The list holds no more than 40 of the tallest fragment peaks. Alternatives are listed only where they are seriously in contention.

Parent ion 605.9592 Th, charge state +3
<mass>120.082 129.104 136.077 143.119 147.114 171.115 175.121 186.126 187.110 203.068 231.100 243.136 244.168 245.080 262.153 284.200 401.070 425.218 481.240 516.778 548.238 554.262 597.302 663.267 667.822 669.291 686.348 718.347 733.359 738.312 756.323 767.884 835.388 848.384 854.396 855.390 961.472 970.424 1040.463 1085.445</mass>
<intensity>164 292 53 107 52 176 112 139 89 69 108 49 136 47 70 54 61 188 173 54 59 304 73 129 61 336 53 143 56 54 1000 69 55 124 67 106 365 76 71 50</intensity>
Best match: IGKPTSFDDVSDEYSR (almost certain, 99%)
Calculated mass: 1814.8323 Da
Bond coverage: 10 of 15
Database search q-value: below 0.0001
Source protein: Cadmium-translocating P-type ATPase (cadA, A0ABS7V426)
Position in protein: 420-435
Organism: Leuconostoc gelidum
Neutral mass: 1814.856 Da
Annotated peaks: y6+ = 756.32, b9+ = 961.47, y5+ = 669.29, y4+ = 554.26, y3+ = 425.22, b2+ = 171.12, b9++ = 481.24, F immonium = 120.08, internal GK = 186.13, internal PTSFDD = 663.27, y1+ = 175.12, a2+ = 143.12, y7+ = 855.39, internal VS = 187.11, y8+ = 970.42, y2+ = 262.15, internal SD = 203.07, internal PTSFD = 548.24, y6-H2O+ = 738.31, Y immonium = 136.08, y9+ = 1085.45, internal DE = 245.08

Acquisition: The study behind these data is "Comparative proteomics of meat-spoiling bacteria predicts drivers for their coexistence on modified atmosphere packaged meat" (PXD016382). Sample details: material: bacterial cells; medium: meat simulation medium; time: exponential growth phase. Protease for the digest: trypsin. Data were collected with HCD fragmentation on Q Exactive HF-X.